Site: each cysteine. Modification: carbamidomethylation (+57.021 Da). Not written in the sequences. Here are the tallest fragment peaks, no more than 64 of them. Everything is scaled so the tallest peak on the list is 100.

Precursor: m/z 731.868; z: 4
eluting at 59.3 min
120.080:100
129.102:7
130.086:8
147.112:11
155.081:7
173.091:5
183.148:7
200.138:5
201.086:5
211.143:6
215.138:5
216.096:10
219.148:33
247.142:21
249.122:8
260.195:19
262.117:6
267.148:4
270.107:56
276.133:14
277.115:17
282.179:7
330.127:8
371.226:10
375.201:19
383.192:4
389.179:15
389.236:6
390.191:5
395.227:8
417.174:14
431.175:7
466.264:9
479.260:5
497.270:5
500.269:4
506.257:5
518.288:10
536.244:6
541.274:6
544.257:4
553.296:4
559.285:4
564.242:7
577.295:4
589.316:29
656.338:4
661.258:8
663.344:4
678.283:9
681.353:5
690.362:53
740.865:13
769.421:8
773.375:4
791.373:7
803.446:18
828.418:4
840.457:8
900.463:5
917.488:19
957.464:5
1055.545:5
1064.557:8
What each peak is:
147.112: y1
260.195: y2
389.236: y3
589.316: y5
690.362: y6
803.446: y7
917.488: y8
1064.557: y9
740.865: y13^2+
247.142: b2
375.201: b3
559.285: b5
656.338: b6
769.421: b7
840.457: b8
1055.545: b10
129.102: y1-18
130.086: y1-17
371.226: y3-18
500.269: y4-18
900.463: y8-17
541.274: b5-18
219.148: a2
155.081: int. PG
173.091: int. TA
183.148: int. PL-28
201.086: int. AE
211.143: int. PL
215.138: int. LT
216.096: int. SQ
249.122: int. FE-28
262.117: int. FN
270.107: int. PGD
276.133: int. FQ
277.115: int. FE
282.179: int. PLA
330.127: int. AEE
383.192: int. LPGD
395.227: int. PSPL
417.174: int. PGDF
431.175: int. TAEE
466.264: int. PSPLA
497.270: int. PLASQ
553.296: int. PSPLAS
564.242: int. PGDFF
678.283: int. PGDFFN
120.080: immonium F
Proposed peptide: VFQPSPLASQFELPGDFFNLTAEEIK
Estimated confidence: confident, 99%
PTMs: none; Calculated mass: 2923.4644 Da; Share of listed intensity explained: 87%; Source protein: UBX domain-containing protein 6 (UBXN6, Q9BZV1); Neutral mass: 2923.443 Da

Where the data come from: The sample derives from Homo sapiens. Proteins were cut into peptides with trypsin. The data were collected using HCD fragmentation.